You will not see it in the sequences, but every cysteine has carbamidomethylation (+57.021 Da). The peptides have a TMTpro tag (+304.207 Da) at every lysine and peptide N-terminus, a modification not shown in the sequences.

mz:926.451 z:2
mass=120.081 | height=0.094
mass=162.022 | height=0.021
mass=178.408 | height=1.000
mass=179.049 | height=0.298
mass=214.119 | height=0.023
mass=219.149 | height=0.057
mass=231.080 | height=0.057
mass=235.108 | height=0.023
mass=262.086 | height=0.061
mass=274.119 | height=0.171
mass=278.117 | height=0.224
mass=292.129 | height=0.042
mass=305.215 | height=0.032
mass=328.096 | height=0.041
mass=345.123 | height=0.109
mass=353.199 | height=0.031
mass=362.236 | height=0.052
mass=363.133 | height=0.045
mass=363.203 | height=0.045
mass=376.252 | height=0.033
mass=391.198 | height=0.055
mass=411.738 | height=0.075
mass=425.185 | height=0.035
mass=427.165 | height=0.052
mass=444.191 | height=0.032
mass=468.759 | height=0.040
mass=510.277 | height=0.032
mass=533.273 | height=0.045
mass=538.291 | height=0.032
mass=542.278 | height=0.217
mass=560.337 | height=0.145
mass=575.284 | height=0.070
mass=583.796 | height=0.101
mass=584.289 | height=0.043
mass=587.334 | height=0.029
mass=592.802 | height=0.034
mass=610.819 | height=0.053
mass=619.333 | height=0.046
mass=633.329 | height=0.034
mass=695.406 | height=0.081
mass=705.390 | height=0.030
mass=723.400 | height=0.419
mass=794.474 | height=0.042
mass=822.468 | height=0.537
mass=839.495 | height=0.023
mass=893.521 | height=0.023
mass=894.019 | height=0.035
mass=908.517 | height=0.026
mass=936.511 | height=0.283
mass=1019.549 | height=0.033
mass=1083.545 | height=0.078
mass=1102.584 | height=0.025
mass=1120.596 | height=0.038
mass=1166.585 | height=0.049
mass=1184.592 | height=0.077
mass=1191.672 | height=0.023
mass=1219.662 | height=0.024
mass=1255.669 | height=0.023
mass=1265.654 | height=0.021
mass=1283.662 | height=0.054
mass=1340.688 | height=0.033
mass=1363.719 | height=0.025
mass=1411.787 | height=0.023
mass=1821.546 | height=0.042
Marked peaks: 179.049 is y1, 278.117 is y2, 425.185 is y3, 362.236 is b1, 560.337 is b3, 723.400 is b4, 822.468 is b5, 936.511 is b6, 1083.545 is b7, 1184.592 is b8, 1283.662 is b9, 1340.688 is b10, 705.390 is b4-18, 1019.549 is b7-64, 1120.596 is b8-64, 1166.585 is b8-18, 1219.662 is b9-64, 1265.654 is b9-18, 1363.719 is b11-64, 695.406 is a4, 794.474 is a5, 908.517 is a6, 1255.669 is a9, 214.119 is internal VN, 235.108 is internal SF, 262.086 is internal NM[Oxidation], 274.119 is internal GSF-18, 292.129 is internal GSF, 345.123 is internal NM[Oxidation]T-18, 363.133 is internal NM[Oxidation]T, 391.198 is internal VGSF, 575.284 is internal PTYVN, 120.081 is imm F, 305.215 is intact tag
Top hit: GPTYVNM[Oxidation]TVGSFVC
How sure: firm, 99%
Chemical formula: C75[13C]7H127N17[15N]2O25S2
Calculated monoisotopic mass: 1850.8867 Da
Matched intensity: 59%
Cleavages seen: 12 of 13
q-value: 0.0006
From protein: Arf-GAP domain and FG repeat-containing protein 1 (AGFG1, P52594)
Location: 36-49
Organism: Homo sapiens
Cleavage: one end was not made by the enzyme
Order taken from the database: P2-T3

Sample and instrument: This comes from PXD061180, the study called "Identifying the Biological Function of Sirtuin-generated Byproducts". The biological source of the sample is Homo sapiens. Protease: trypsin. Acquisition: HCD on Orbitrap Fusion Lumos.